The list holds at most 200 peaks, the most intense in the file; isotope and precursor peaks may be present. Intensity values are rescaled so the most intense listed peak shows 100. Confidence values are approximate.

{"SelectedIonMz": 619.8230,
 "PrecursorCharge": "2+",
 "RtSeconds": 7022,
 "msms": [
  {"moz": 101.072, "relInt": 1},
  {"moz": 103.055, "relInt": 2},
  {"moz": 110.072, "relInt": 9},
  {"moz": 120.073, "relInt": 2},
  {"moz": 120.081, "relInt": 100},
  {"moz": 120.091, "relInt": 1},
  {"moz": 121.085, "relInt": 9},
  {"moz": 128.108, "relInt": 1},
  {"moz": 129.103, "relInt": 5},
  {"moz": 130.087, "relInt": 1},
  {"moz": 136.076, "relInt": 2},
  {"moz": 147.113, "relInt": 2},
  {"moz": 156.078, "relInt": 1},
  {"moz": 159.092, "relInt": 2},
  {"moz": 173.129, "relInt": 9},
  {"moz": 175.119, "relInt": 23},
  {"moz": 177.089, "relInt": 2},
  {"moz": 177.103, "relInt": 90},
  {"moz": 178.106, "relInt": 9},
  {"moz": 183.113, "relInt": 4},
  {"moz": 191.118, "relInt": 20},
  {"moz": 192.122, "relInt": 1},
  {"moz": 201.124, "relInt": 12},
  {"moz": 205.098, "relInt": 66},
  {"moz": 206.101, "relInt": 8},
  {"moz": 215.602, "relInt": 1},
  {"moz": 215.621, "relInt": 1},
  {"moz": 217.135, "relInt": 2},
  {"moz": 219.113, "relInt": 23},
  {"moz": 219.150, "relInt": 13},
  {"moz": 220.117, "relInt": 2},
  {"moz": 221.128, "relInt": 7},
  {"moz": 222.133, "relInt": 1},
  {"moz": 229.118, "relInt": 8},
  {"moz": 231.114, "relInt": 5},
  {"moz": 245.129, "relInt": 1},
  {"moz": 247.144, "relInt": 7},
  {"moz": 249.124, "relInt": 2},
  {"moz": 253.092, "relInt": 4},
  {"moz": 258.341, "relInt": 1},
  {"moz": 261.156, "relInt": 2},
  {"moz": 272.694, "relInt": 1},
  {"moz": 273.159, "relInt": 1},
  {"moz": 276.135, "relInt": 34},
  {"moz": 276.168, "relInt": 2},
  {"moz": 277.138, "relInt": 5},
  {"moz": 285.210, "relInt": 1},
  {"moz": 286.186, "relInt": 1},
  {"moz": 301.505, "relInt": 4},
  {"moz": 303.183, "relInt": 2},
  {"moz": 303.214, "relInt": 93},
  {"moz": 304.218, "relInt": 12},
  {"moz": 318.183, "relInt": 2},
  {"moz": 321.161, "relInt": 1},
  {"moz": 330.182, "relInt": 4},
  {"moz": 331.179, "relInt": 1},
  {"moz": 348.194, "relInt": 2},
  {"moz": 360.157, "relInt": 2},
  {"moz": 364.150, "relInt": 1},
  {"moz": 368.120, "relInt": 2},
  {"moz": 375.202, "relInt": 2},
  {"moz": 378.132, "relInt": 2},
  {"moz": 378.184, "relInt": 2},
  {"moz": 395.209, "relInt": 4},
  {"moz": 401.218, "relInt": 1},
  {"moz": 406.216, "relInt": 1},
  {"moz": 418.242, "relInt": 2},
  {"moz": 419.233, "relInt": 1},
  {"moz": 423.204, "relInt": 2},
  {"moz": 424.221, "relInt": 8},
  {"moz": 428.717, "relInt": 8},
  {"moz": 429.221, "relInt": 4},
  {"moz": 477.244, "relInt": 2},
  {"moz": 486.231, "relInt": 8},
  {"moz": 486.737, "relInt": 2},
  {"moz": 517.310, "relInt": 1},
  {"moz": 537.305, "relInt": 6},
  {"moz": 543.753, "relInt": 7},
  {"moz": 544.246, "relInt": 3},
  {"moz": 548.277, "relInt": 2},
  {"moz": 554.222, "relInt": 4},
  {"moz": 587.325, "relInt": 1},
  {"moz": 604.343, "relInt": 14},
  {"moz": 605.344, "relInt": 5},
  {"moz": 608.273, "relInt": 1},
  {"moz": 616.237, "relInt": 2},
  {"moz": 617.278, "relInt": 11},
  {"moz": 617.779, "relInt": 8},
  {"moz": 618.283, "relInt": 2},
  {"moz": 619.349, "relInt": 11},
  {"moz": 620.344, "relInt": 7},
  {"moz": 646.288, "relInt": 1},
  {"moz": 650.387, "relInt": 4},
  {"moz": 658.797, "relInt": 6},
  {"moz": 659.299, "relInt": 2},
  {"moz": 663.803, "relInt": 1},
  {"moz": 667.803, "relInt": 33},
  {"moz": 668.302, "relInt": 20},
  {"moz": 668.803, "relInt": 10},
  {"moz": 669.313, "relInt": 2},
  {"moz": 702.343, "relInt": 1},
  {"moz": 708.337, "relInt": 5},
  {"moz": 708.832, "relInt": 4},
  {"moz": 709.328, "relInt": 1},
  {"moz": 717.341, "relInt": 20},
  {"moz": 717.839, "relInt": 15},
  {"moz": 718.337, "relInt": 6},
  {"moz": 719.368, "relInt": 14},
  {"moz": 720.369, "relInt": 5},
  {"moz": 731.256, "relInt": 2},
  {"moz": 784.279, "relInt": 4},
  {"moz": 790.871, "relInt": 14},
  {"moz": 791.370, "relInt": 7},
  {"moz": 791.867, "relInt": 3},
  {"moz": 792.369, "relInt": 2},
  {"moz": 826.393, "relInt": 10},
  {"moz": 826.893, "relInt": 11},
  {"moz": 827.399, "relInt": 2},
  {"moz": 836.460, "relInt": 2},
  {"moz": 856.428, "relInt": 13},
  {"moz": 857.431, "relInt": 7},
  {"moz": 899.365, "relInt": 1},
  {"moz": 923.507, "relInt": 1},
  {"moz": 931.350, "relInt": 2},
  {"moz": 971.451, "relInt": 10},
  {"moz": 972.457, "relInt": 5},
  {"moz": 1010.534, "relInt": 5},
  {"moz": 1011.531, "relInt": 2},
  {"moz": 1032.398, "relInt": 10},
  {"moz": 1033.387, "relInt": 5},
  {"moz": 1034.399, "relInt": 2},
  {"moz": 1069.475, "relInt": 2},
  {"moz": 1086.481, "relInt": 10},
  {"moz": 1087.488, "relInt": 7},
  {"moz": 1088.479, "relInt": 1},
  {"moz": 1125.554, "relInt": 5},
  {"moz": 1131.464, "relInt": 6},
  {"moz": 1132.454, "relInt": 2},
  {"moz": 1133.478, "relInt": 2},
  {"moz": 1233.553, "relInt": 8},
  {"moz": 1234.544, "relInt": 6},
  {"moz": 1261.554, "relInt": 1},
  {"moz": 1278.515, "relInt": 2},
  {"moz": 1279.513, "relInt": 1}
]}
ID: IDSSWIIYNK, probability 90%
PTMs: none
Precursor error: -2.3 ppm
Explained intensity: 6%
Residues whose order the peaks leave open: none
Annotation:
129.103 → y1-H2O
130.087 → y1-NH3
136.076 → imm Y
147.113 → y1
159.092 → imm W
201.124 → a2
229.118 → b2
261.156 → y2
424.221 → y3
537.305 → y4
650.387 → y5
702.343 → b6
836.460 → y6
923.507 → y7
1010.534 → y8
1011.531 → y8 M+1
1125.554 → y9

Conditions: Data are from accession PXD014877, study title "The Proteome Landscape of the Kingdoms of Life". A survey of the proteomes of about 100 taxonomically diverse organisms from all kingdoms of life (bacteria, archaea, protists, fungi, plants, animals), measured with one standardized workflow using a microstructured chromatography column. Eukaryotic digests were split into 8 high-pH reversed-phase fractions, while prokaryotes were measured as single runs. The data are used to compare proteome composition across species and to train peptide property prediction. The protein sample was treated with trypsin for digestion. Which instrument and fragmentation? Q Exactive and HCD.